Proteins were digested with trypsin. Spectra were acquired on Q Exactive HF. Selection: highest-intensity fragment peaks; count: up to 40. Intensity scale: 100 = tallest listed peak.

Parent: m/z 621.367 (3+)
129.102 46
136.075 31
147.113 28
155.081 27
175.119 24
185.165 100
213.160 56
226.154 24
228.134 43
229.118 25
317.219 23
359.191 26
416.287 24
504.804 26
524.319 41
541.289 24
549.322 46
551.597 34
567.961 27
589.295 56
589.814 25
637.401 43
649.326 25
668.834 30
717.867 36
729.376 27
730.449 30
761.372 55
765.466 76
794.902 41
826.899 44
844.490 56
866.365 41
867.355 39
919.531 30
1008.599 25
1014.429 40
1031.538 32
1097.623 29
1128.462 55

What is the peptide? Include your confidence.
KPLNALQPGVNSGAVVLGK
Confidence: near certain, 99%

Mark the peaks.
147.113 = y1 +K; 317.219 = y3 +LG; 416.287 = y4 +V; 730.449 = y8; 844.490 = y9 +N; 1097.623 = y12 +PGV; 549.322 = y12^2+; 226.154 = b2 +KP; 524.319 = b5 +LNA; 637.401 = b6 +L; 765.466 = b7 +Q; 919.531 = b9 +PG; 129.102 = y1-H2O; 228.134 = internal-GAV

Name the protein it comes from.
Tetratricopeptide repeat protein 5 (TTC5, Q0P5H9), residues 322 to 340.

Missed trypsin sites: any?
No missed cleavages.

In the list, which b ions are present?
b2, b5, b6, b7 and b9.